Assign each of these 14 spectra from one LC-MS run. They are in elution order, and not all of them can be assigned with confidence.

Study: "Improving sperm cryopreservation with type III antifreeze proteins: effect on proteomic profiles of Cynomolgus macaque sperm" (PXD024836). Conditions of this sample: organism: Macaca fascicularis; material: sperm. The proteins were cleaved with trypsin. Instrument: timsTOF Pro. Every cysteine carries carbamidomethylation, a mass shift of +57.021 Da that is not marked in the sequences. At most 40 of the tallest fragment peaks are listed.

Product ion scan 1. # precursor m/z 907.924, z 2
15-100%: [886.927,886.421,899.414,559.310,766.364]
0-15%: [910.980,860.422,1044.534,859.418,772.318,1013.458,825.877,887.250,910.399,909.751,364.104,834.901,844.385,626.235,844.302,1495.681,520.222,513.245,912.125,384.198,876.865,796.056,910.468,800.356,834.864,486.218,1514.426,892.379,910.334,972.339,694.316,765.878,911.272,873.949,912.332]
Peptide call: FHVEEEGKGQDPSGK(carb)K (moderate) or FHVEEEGKGQDPSGKK(carb) (very weak)
The peaks do not settle the modification site.
Marked peaks, assuming the first:
ion	m/z
b3	384.198
b4	513.245
y5	559.310
y14(2+)	765.878
b15-H2O(2+)	825.877
b15(2+)	834.901
y8	859.418
prec-NH3(2+)	899.414
b9	1013.458
y10	1044.534

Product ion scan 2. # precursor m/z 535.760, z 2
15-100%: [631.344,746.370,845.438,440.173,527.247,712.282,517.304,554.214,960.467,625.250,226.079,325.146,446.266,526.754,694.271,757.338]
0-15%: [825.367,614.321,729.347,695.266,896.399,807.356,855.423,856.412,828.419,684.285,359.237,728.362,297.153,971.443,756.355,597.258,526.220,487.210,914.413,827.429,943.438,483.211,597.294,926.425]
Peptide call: QD(-h2o)VDNASLAR (weak)
Marked peaks:
ion	m/z
b2	226.079
a3	297.153
b3	325.146
y3	359.237
b4	440.173
y4	446.266
y5	517.304
a5	526.220
prec-H2O(2+)	526.754
prec-NH3(2+)	527.247
b5	554.214
a6	597.258
y6-NH3	614.321
b6	625.250
y6	631.344
a7	684.285
b7-H2O	694.271
b7	712.282
y7-H2O	728.362
y7-NH3	729.347
y7	746.370
b8-H2O	807.356
b8	825.367
y8-H2O	827.429
y8-NH3	828.419
y8	845.438
b9	896.399

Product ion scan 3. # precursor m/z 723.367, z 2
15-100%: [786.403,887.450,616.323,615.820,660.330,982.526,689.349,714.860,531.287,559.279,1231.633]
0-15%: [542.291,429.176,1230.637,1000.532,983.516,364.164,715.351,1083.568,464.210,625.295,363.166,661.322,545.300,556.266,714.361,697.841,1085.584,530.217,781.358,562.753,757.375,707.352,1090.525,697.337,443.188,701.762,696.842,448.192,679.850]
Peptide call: SQFT(-h2o)ITPGSEQIR (moderate)
Marked peaks:
ion	m/z
b3	363.166
b4-NH3	429.176
a5	531.287
y10(2+)	542.291
y4	545.300
b5	559.279
y11(2+)	615.820
y11(2+) isotope	616.323
b6	660.330
y12(2+)	679.850
y6	689.349
prec-H2O(2+)	714.361
prec-NH3(2+)	714.860
b7	757.375
y7	786.403
y8	887.450
y9-H2O	982.526
y9-NH3	983.516
y9	1000.532
y10	1083.568
y11	1230.637

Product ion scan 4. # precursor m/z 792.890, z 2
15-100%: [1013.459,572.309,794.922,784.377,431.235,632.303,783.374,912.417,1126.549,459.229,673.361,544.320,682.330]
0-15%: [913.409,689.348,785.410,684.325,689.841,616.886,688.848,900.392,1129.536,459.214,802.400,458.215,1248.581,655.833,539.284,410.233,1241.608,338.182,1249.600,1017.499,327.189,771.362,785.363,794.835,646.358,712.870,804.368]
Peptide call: (pyro)-EPLHITETCLAYR (moderate)
Marked peaks:
ion	m/z
y2	338.182
a4	431.235
b4	459.229
a5	544.320
b5	572.309
y10(2+)	632.303
b6	673.361
y5	682.330
y11(2+)	688.848
y11(2+) isotope	689.348
y6	783.374
prec-NH3(2+)	784.377
b7	802.400
y7	912.417
y8	1013.459
y9	1126.549

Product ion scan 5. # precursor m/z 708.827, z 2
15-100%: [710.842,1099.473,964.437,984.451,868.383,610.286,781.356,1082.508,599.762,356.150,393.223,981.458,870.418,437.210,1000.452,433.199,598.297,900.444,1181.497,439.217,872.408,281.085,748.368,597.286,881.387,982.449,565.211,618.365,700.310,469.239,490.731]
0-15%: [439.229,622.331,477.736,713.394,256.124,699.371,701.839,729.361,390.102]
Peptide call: AFVDNCLQLHEA (strong)
Marked peaks:
ion	m/z
y3	356.150
internal-DNC	390.102
b4	433.199
y4	469.239
y5	597.286
prec-NH3(2+)	700.310
y7	870.418
y8	984.451
y9	1099.473
y10-NH3	1181.497

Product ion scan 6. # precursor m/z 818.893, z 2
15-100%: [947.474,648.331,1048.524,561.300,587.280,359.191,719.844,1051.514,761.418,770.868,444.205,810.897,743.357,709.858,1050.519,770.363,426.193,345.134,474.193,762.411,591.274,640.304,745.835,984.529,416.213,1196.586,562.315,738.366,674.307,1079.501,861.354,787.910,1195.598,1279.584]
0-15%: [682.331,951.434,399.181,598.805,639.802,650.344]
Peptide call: MSHLGRPDGVPMPDK (moderate)
Marked peaks:
ion	m/z
y3	359.191
y5	587.280
b12(2+)	639.802
b12(2+) isotope	640.304
b6	682.331
y13(2+)	709.858
y7	743.357
b14(2+)	745.835
b9	951.434
b10	1050.519

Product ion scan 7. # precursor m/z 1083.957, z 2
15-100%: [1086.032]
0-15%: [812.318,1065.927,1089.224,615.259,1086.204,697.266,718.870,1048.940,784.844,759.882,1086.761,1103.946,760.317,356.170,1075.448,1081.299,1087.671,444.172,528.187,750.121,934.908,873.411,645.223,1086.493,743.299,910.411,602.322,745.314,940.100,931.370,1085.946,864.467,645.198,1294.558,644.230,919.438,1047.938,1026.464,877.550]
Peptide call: APWMEQEGPEYWEEQTR at M+1 (weak)
Marked peaks:
ion	m/z
b5	615.259
y16(2+)	1047.938
y10	1294.558

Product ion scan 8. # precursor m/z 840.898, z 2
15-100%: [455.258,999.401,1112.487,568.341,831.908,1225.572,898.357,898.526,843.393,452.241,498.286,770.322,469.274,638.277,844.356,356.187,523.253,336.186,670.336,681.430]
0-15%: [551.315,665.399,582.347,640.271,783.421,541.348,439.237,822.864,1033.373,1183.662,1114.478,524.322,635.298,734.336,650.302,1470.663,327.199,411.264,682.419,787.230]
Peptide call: VINQILTEMDGMSTK at M+1 (strong)
Marked peaks:
ion	m/z
b3	327.199
internal-INQ	356.187
b4	455.258
internal-INQI	469.274
y5	523.253
b5-NH3	551.315
b5	568.341
y6	638.277
b6	681.430
y13(2+)	734.336
prec-NH3(2+)	831.908
y8	898.357
y9	999.401
y10	1112.487
y11	1225.572

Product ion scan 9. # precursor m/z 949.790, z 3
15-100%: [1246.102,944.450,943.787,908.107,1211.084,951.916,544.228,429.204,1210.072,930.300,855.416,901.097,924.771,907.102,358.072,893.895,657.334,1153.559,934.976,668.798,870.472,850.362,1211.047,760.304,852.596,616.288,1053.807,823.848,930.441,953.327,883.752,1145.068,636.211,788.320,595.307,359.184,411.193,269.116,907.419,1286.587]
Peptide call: GAGTAADTDMTTQLISSNLELHSLSTGR (weak)
Marked peaks:
ion	m/z
b6-H2O	411.193
b6	429.204
b7	544.228
y12(2+)	657.334
b9	760.304
y8	870.472
y26(3+)	907.102
prec-H2O(3+)	943.787
y22(2+)	1210.072

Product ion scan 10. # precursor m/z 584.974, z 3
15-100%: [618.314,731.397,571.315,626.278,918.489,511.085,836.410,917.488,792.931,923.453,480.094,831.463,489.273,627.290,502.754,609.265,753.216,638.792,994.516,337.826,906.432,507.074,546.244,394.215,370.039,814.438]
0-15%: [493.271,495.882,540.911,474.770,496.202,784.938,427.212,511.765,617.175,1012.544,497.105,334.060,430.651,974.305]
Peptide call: QRPEDPLSVLESLNR (strong)
Marked peaks:
ion	m/z
y4	489.273
b9-H2O(2+)	502.754
b9(2+)	511.765
b5-NH3	609.265
y5	618.314
b5	626.278
y6	731.397
b7	836.410
b8-NH3	906.432
y8	917.488
b8	923.453

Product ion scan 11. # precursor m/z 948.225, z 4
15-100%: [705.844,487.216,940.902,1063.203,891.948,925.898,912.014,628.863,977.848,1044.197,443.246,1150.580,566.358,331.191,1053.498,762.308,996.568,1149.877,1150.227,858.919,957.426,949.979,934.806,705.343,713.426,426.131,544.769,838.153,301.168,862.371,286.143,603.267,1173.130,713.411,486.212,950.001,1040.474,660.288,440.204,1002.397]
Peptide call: VEPKSCDKTHTCPPCPAPELLGGPSVFLFPPKPK at M+2 (weak)
Marked peaks:
ion	m/z
y5	566.358
y11(2+)	628.863
y6	713.426
y17(2+)	912.014
y22(2+)	1173.130

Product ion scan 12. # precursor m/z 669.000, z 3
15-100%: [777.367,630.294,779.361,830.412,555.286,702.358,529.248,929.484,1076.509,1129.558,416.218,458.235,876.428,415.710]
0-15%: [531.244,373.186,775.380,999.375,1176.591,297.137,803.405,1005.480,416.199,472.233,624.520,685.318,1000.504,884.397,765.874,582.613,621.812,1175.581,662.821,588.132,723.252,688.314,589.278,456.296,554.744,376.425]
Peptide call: FLS(-h2o)QPFQVAEVFTGHMGK (moderate)
Marked peaks:
ion	m/z
internal-QPF	373.186
b4	458.235
y4	472.233
y5	529.248
b5	555.286
y6	630.294
b6-NH3	685.318
b6	702.358
y14-NH3(2+)	765.874
y7	777.367
b7	830.412
y8	876.428
b8	929.484
b9	1000.504
y9	1005.480
y10	1076.509
b10	1129.558
y11	1175.581
y11 isotope	1176.591

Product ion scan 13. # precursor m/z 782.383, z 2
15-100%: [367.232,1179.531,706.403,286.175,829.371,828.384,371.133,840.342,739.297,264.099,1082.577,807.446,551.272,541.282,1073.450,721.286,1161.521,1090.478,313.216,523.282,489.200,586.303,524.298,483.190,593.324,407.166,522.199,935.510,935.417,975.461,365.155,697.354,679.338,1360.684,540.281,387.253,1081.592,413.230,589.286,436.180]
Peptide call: ALTVPELTQQMFDA (strong)
Marked peaks:
ion	m/z
b3	286.175
b4-H2O	367.232
y4	483.190
internal-QMFD	522.199
b6-H2O	593.324
b7-H2O	706.403
y6-H2O	721.286
y6	739.297
b8-H2O	807.446
y7	840.342
y8-H2O	935.417
b9-H2O	935.510
b10	1081.592
y10-H2O	1161.521
y10	1179.531

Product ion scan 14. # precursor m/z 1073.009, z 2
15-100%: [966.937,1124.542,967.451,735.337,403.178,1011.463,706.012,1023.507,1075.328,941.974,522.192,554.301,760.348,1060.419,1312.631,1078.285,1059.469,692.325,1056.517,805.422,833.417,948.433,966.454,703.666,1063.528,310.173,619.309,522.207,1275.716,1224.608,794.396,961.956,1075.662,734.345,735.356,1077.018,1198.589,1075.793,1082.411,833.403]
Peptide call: VICFVDVSTLN(deam)VEDKDYK (weak)
Marked peaks:
ion	m/z
y2	310.173
internal-DVST	403.178
b6	734.345
a7	805.422
b7	833.417
y16(2+)	966.937
y8	1011.463
y17(2+)	1023.507
y9	1124.542
y11	1312.631